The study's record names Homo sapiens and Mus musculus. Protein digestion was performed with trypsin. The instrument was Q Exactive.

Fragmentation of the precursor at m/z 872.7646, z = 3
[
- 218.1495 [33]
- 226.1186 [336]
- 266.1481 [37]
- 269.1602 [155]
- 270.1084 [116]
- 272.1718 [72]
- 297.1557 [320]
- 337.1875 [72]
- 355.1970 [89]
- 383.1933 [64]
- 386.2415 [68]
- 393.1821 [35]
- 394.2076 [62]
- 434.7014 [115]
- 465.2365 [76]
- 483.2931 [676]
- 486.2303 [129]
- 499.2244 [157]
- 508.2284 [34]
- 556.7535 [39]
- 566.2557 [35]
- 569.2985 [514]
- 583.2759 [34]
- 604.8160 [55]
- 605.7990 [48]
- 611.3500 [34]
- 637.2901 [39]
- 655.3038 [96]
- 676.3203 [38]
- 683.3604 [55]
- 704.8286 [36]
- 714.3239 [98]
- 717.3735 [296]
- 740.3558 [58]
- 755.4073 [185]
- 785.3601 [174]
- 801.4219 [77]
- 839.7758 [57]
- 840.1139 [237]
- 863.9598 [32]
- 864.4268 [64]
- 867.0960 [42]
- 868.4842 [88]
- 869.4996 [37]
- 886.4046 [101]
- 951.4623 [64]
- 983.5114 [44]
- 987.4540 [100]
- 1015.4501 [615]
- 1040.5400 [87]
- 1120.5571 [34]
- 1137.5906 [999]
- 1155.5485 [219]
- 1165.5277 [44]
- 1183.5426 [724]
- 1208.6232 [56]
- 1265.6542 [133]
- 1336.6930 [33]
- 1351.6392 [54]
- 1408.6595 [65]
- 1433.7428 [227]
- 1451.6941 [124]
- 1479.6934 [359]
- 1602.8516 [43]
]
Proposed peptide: RAEEPMATEPAPAGAPGDLGSQPPAAK [firm, 99%]
PTMs: none | Molecular formula: C111H178N32O39S | Error: +2.7 ppm | Bond coverage: 20 of 26 | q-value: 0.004 | Source protein: Clustered mitochondria protein homolog (CLUH, O75153) | Protein positions: 1275-1301 | Order not fixed by the main ion series: R1-E4, G20-S21, P24-A25, A26-K27
Ion assignments: 1137.59 is y12; 1183.54 is b11; 483.29 is y5; 1015.45 is b9; 569.30 is y12^2; 1479.69 is b15; 226.12 is int(QP); 297.16 is int(APAG); 717.37 is y16^2; 1433.74 is y16; 1155.55 is b24-H2O^2; 755.41 is y8; 785.36 is b7; 499.22 is b9-H2O^2; 1265.65 is y14; 486.23 is b4; 1451.69 is a15; 270.11 is int(PGD); 434.70 is b8-H2O^2; 886.40 is b8; 987.45 is a9; 714.32 is b6; 868.48 is y9; 1040.54 is y11; 801.42 is y18^2; 337.19 is int(PAPA); 386.24 is y4; 1408.66 is b14; 383.19 is int(PGDL); 394.21 is int(QPPA); 740.36 is b15^2; 1208.62 is y13; 604.82 is y13^2; 1351.64 is b13; 1165.53 is b11-H2O; 983.51 is y10; 867.10 is prec-NH3^3; 556.75 is b10^2; 676.32 is b13^2; 266.15 is int(PAP); 704.83 is b14^2; 566.26 is b5-NH3; 393.18 is b7^2; 508.23 is b9^2; 611.35 is y6; 583.28 is b5; 1120.56 is y12-NH3; 218.15 is y2; 1336.69 is y15